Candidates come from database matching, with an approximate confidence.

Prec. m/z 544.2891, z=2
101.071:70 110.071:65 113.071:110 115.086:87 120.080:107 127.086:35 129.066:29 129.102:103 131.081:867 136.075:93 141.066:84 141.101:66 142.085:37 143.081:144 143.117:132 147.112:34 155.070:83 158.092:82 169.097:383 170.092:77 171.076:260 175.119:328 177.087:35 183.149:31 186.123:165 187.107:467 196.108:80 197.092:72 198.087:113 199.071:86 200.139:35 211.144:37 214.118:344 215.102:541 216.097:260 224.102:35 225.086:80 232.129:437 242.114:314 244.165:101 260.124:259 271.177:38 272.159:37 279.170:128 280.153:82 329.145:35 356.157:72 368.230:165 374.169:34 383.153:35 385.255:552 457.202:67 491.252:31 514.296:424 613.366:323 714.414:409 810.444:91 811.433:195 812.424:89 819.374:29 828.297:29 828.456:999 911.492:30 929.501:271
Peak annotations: a1 = 131.081, y1-NH3 = 158.092, y1 = 175.119, int(PL-CO) = 183.149, int(TN-H2O) = 198.087, int(PL) = 211.144, int(TN) = 216.097, a2 = 232.129, b2-H2O = 242.114, b2 = 260.124, y2-NH3 = 271.177, b3-H2O = 356.157, y3-NH3 = 368.230, b3 = 374.169, y3 = 385.255, b4-H2O = 457.202, y4 = 514.296, y5 = 613.366, y6 = 714.414, y7-H2O = 810.444, y7-NH3 = 811.433, y7 = 828.456, y8-H2O = 911.492, y8 = 929.501
Best match: [Carbamidomethyl]-TTNTVEPLR
Probability: 80%
Other candidates: none close

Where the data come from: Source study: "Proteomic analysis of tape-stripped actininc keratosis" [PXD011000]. The sample was sourced from Homo sapiens. Sample conditions: material: tape-stripped skin stratum corneum; clinical group: normal skin. Cleavage enzyme: trypsin. The peptide ions were fragmented by HCD; the mass spectrometer was Q Exactive.